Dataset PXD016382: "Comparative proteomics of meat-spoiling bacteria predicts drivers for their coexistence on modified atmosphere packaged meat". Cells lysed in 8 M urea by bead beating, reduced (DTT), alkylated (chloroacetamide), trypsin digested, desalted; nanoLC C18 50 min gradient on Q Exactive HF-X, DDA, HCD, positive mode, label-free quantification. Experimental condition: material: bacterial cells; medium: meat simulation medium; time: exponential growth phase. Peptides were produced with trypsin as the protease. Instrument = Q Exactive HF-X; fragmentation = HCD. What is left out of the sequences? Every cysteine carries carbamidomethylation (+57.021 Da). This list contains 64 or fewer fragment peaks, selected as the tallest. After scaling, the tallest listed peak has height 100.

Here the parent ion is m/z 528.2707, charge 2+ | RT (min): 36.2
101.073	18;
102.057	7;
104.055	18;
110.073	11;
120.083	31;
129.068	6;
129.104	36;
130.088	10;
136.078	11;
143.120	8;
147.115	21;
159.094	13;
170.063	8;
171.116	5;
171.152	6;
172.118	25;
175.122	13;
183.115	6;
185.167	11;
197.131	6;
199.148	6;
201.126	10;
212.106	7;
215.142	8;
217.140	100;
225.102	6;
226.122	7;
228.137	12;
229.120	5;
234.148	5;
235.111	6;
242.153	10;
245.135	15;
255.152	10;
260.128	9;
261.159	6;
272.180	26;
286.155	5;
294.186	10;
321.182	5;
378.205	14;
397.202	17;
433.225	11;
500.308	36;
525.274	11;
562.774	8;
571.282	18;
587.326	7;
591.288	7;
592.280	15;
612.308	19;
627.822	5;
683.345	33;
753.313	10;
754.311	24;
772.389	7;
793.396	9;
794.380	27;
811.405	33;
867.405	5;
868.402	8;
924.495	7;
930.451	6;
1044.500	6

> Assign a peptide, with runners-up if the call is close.
MIQASFGSSK (0.99)

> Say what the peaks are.
101.073 imm. Q; 104.055 imm. M; 120.083 imm. F; 129.104 y1-H2O; 130.088 y1-NH3; 147.115 y1; 217.140 a2; 234.148 y2; 235.111 SF internal; 242.153 IQ internal; 245.135 b2; 321.182 y3; 378.205 y4; 397.202 y8-H2O 2+; 525.274 y5; 612.308 y6; 683.345 y7; 793.396 y8-H2O; 794.380 y8-NH3; 811.405 y8; 924.495 y9

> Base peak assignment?
The signal at m/z 217.140 is annotated a2: the first 2 residues (MI), charge 1+, minus CO.